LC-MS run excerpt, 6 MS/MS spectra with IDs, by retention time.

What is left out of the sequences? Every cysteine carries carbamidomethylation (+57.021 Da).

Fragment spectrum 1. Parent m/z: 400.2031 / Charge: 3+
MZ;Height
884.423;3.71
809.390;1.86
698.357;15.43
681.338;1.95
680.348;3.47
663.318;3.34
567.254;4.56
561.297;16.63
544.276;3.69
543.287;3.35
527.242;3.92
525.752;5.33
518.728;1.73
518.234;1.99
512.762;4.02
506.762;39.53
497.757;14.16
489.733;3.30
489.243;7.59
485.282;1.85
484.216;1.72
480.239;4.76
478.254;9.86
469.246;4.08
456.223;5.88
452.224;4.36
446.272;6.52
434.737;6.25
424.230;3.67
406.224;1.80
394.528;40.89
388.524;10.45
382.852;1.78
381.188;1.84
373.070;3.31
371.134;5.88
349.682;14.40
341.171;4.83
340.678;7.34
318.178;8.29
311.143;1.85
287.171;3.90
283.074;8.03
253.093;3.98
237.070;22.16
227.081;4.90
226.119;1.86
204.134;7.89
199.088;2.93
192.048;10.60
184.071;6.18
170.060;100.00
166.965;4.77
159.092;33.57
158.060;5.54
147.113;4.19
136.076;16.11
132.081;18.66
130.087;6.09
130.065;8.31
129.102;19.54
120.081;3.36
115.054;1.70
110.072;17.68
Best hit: WGSGLHDKNGK
Certainty: very strong
PTMs: none
Theoretical neutral mass: 1197.5891 Da
Order taken from the database: none
Peaks accounted for:
ion	m/z
imm H	110.07
y1-H2O	129.10
y1-NH3	130.09
y1	147.11
imm W	159.09
y2	204.13
int HD	253.09
y3	318.18
y6-H2O^2	340.68
y6-NH3^2	341.17
y6^2	349.68
int HDK	381.19
parent-NH3^3	394.53
y7^2	406.22
y8^2	434.74
y4	446.27
y9-H2O^2	469.25
y9^2	478.25
y10-H2O^2	497.76
y10^2	506.76
b10-NH3^2	518.23
y5-H2O	543.29
y5-NH3	544.28
y5	561.30
y6-H2O	680.35
y6-NH3	681.34
y6	698.36

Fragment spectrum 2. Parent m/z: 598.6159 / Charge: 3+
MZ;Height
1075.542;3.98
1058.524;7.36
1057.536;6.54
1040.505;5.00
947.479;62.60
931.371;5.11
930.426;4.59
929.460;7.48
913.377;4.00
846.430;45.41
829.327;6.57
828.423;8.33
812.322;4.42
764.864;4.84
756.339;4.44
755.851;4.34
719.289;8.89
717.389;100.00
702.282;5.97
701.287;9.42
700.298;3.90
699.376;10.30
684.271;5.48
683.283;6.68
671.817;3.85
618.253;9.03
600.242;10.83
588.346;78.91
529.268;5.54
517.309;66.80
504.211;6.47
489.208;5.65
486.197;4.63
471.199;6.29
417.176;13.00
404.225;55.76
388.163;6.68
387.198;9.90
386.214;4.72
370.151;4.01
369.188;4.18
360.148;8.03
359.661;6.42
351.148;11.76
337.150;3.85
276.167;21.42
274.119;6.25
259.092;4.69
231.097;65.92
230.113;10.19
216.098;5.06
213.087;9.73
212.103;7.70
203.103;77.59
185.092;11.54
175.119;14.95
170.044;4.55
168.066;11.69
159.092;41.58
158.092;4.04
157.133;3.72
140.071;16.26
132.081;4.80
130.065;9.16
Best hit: TEWSNTQTEEAIQTR
Certainty: very strong
PTMs: none
Theoretical neutral mass: 1792.8228 Da
Order taken from the database: T1-E2
Peaks accounted for:
ion	m/z
y1-NH3	158.09
imm W	159.09
y1	175.12
a2	203.10
int TQ-H2O	212.10
b2-H2O	213.09
int NT	216.10
int TQ	230.11
b2	231.10
int EE	259.09
int WS	274.12
y2	276.17
int WSN-H2O	370.15
y3-H2O	386.21
y3-NH3	387.20
int WSN	388.16
y3	404.23
b3	417.18
b4-H2O	486.20
int WSNT	489.21
b4	504.21
y4	517.31
y9-H2O^2	529.27
y5	588.35
b5-H2O	600.24
b5	618.25
y6-H2O	699.38
b6-H2O	701.29
y6	717.39
y7-H2O	828.42
y7	846.43
y8-H2O	929.46
b8-NH3	931.37
y8	947.48
y9-H2O	1057.54
y9	1075.54

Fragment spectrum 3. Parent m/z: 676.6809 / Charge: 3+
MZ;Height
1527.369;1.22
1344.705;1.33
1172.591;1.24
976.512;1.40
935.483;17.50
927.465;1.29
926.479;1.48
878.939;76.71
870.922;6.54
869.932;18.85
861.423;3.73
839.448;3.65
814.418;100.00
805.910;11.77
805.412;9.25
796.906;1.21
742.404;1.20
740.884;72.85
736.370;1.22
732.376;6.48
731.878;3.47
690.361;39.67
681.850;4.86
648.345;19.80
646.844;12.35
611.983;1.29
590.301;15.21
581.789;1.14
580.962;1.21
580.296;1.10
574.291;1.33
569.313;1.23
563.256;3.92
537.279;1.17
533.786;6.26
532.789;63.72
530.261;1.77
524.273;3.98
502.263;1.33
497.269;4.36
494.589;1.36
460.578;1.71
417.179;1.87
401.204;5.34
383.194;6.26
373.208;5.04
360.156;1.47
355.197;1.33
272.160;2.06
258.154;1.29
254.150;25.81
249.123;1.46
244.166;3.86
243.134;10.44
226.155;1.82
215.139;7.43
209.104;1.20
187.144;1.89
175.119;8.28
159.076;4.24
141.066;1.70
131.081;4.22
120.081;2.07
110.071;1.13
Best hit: GTIEFTSIDAHNGVAPSRR
Certainty: very strong
PTMs: none
Theoretical neutral mass: 2027.0185 Da
Order taken from the database: G1-T2, H11-A15, P16-R18
Peaks accounted for:
ion	m/z
imm H	110.07
imm F	120.08
a2	131.08
b2-H2O	141.07
b2	159.08
y1	175.12
int TI-CO	187.14
int AH	209.10
int TI	215.14
int IE	243.13
a3	244.17
int FT	249.12
b3-H2O	254.15
y4^2	258.15
b3	272.16
int VAPS	355.20
a4	373.21
b4-H2O	383.19
b4	401.20
y9^2	497.27
y10-NH3^2	524.27
b5-H2O	530.26
y10^2	532.79
y5-NH3	569.31
y11-NH3^2	581.79
y11^2	590.30
y12^2	646.84
y13-NH3^2	681.85
y13^2	690.36
y14-H2O^2	731.88
y14-NH3^2	732.38
y14^2	740.88
y15-H2O^2	805.41
y15-H2O^2 iso1	805.91
y15^2	814.42
y8-NH3	839.45
y16-H2O^2	869.93
y16^2	878.94
y17-H2O^2	926.48
b18^2	927.47
y17^2	935.48
y9-NH3	976.51

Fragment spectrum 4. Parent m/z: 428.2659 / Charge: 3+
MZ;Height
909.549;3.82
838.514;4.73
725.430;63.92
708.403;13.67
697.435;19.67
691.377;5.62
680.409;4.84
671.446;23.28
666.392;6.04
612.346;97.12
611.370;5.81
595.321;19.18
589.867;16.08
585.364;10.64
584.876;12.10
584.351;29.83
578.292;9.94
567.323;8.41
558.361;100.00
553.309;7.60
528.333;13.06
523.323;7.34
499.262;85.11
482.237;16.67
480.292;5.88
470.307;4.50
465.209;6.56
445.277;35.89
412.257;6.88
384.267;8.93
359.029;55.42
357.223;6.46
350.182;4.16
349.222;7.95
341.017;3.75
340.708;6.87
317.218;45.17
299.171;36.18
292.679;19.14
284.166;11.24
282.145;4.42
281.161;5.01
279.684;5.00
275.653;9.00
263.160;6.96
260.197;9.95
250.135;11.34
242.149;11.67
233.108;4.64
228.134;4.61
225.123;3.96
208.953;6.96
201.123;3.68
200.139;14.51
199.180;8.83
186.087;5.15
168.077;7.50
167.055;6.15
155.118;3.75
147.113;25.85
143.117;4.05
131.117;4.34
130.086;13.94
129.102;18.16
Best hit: NLRDILLQGLK
Certainty: very strong
PTMs: none
Theoretical neutral mass: 1281.7769 Da
Order taken from the database: R3-D4
Peaks accounted for:
ion	m/z
y1-H2O	129.10
y1-NH3	130.09
y1	147.11
int QG	186.09
a2	200.14
b2	228.13
int LQ	242.15
b4^2	250.14
y2	260.20
y5^2	279.68
int LQG	299.17
y3	317.22
int LLQG	412.26
y4	445.28
b4-NH3	482.24
b4	499.26
y9^2	528.33
y5	558.36
a5	584.35
y10^2	584.88
b5-NH3	595.32
b5	612.35
y6	671.45
a6	697.44
b6-NH3	708.40
b6	725.43
b7	838.51

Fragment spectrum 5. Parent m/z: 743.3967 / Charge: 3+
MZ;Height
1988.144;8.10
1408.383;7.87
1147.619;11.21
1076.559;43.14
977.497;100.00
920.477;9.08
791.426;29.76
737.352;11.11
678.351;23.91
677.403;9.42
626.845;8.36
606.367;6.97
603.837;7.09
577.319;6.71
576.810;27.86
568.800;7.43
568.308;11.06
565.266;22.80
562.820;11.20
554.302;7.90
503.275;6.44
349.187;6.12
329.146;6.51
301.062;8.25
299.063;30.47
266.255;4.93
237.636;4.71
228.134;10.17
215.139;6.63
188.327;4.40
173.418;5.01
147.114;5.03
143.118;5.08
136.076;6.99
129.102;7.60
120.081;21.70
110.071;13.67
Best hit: AKRHLAEQFAVGEIITDMAK
Certainty: strong
PTMs: none
Theoretical neutral mass: 2227.1783 Da
Order taken from the database: A1-F9, T16-D17, M18-A19
Peaks accounted for:
ion	m/z
imm H	110.07
imm F	120.08
y1-H2O	129.10
y1	147.11
int IT	215.14
int AVG	228.13
int AEQ	329.15
y3	349.19
y5	565.27
b10-NH3^2	568.31
b10^2	576.81
y6	678.35
y7	791.43
y8	920.48
y9	977.50
y10	1076.56
y11	1147.62

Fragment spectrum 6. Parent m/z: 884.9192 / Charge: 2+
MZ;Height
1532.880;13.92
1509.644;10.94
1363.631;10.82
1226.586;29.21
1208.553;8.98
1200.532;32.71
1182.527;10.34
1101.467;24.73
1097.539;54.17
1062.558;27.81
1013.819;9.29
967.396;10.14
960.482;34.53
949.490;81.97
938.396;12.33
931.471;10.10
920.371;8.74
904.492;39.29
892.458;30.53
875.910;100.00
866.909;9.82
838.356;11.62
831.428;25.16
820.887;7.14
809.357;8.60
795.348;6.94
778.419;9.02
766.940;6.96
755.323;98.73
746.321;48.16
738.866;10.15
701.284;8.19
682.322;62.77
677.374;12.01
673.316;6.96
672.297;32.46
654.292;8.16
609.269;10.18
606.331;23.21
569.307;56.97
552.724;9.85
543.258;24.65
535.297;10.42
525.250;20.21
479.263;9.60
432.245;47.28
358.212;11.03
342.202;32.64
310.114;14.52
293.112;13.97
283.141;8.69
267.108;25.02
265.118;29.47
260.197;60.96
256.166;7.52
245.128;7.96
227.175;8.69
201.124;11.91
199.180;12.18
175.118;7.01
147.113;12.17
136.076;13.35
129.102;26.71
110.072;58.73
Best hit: EYIHEHEYVHGDIK
Certainty: very strong
PTMs: none
Theoretical neutral mass: 1767.8216 Da
Order taken from the database: E1-Y2, G11-D12
Peaks accounted for:
ion	m/z
imm H	110.07
y1-H2O	129.10
imm Y	136.08
y1	147.11
y2	260.20
a2	265.12
int HE	267.11
b2	293.11
int HGD	310.11
y4	432.25
b4-H2O	525.25
b4	543.26
y5	569.31
b5-H2O	654.29
b5	672.30
y11-H2O^2	673.32
y11^2	682.32
y12^2	738.87
b12-H2O^2	746.32
b12^2	755.32
b6	809.36
y7	831.43
parent-H2O^2	875.91
b7	938.40
y8	960.48
y9	1097.54
b8	1101.47
b9-H2O	1182.53
b9	1200.53
y10-H2O	1208.55
y10	1226.59
y11	1363.63
b12	1509.64

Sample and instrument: The sample was taken from Homo sapiens. Dissociation method: HCD.